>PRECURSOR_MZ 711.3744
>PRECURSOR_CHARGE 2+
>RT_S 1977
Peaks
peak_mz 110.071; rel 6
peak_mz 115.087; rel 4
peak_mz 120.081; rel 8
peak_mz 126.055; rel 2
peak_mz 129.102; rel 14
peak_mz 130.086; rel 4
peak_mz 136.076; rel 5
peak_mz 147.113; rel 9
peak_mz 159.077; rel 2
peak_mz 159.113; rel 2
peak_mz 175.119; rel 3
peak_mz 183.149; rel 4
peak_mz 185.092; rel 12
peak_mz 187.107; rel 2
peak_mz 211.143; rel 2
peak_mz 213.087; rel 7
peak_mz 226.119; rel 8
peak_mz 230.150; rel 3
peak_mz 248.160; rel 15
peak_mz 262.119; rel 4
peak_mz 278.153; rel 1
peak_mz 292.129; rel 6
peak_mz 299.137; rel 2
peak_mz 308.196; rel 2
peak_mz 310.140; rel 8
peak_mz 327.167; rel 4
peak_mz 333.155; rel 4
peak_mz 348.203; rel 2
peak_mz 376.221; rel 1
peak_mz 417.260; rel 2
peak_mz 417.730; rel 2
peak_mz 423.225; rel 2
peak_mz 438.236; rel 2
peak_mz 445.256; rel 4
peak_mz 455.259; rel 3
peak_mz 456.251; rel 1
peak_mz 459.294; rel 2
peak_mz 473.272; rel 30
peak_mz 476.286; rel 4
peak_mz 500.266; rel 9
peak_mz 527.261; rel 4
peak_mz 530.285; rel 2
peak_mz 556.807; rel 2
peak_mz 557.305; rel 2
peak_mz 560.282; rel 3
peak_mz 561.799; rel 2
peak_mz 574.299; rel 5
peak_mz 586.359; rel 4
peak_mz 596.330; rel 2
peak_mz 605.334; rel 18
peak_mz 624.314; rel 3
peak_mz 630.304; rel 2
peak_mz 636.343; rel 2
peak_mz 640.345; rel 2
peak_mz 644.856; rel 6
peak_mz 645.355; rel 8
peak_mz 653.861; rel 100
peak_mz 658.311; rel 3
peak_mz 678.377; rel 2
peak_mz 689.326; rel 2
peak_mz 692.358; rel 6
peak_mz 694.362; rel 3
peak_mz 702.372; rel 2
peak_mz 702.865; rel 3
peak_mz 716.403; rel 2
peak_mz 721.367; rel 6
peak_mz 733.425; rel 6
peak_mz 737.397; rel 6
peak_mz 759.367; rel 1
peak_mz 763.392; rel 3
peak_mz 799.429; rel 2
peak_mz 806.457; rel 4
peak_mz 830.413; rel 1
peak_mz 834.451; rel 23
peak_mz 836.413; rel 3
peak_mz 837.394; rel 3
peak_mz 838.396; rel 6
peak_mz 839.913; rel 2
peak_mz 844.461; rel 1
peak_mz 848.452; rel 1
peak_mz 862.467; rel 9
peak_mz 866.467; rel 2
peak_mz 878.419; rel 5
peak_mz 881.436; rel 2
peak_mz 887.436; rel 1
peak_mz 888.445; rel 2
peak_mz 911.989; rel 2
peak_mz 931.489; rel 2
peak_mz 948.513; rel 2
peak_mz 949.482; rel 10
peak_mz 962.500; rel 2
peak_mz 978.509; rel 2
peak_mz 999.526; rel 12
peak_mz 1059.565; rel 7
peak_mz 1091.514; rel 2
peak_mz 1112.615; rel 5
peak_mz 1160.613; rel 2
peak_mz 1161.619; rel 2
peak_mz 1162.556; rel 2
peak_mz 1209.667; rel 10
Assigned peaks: 147.113: y1 +K, 248.160: y2 +T, 376.221: y3 +Q, 473.272: y4 +P, 586.359: y5 +L, 733.425: y6 +F, 862.467: y7 +E, 999.526: y8 +H, 500.266: y8++, 1112.615: y9 +L, 556.807: y9++, 1209.667: y10 +P, 605.334: y10++, 653.861: y11++ +P, 213.087: b2 +DP, 310.140: b3 +P, 423.225: b4 +L, 560.282: b5 +H, 689.326: b6 +E, 949.482: b8 +FL, 129.102: y1-H2O, 130.086: y1-NH3, 230.150: y2-H2O, 455.259: y4-H2O, 716.403: y6-NH3, 844.461: y7-H2O, 596.330: y10-H2O++, 644.856: y11-H2O++, 292.129: b3-H2O, 185.092: a2, 702.372: parent-H2O++, 702.865: parent-NH3++, 183.149: int. PL-CO, 211.143: int. PL, 226.119: int. PQ, 308.196: int. PPL, 327.167: int. PQT, 348.203: int. PLH, 445.256: int. PPLH, 527.261: int. LHEF, 574.299: int. PPLHE, 624.314: int. PLHEF, 721.367: int. PPLHEF, 737.397: int. PLHEFL, 110.071: imm H, 120.081: imm F, 557.305: y9++ 13C, 645.355: y11-H2O++ 13C
Sequences that fit:
1) DPPLHEFLPQTK [0.99]
Modifications: none
Chemical formula: C66H100N16O19
Theoretical neutral mass: 1420.7351 Da
Error: -0.6 ppm
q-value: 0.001
From protein: Pyruvate, phosphate dikinase (Amuc_1974, B2UNS1)
Organism: Akkermansia muciniphila
Observed mass: 1420.734 Da
Termini: one end was not made by the enzyme
Order taken from the database: none

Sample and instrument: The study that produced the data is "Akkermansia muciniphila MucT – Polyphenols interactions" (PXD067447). The specimen is from Akkermansia muciniphila ATCC BAA-835. Experimental condition: strain: MucT (ATCC BAA-835); material: cells; medium: basal medium; treatment: vehicle control; time: 12 h. Cleavage enzyme: trypsin. Setup: Orbitrap Exploris 480, HCD.